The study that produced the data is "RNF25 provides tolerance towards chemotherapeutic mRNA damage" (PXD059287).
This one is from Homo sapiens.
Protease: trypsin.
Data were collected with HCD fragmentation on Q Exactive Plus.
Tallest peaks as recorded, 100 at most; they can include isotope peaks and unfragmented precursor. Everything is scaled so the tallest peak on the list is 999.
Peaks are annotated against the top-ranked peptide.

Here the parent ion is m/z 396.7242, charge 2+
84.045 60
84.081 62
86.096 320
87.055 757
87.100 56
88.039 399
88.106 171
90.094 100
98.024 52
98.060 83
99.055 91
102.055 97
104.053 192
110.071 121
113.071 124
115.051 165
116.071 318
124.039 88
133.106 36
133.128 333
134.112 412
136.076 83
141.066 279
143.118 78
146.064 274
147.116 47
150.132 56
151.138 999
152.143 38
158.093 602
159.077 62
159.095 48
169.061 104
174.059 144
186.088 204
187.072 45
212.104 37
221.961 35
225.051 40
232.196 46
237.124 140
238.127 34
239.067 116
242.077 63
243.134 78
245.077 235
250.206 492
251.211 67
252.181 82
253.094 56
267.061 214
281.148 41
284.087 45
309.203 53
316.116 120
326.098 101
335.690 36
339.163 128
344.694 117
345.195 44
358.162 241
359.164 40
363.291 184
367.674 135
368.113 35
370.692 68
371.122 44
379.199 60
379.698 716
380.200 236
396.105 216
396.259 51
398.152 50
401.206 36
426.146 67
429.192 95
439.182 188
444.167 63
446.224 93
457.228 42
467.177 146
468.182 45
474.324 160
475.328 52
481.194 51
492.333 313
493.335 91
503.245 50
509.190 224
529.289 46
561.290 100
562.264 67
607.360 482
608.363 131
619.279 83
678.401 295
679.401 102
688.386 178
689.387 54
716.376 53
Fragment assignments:
y1 151.138
a1 87.055
a2 158.093
y2 250.206
y5 607.360
y1-NH3 134.112
immonium D 88.039
y1-H2O 133.128
immonium L/I 86.096
y4 492.333
y6 678.401
int. DEL 358.162
b2 186.088
y3 363.291
y4-H2O 474.324
y5 iso1 608.363
int. ADE 316.116
b2-NH3 169.061
y6 iso1 679.401
immonium E 102.055
y4 iso1 493.335
y2 iso1 251.211
immonium E-H2O 84.045
immonium L/I iso1 87.100
y4-H2O iso1 475.328
a2 iso1 159.095
y2-H2O 232.196
b3-NH3 284.087
int. DELV 457.228
int. DEL iso1 359.164
y1 iso1 152.143
Suggested sequence: NADELVK(+4), confident
Mods: a SILAC label on K7
Precursor error: +1.5 ppm
Cleavages seen: 6 of 6
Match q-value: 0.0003
Neutral mass: 791.434 Da
Stretches of unproven order: none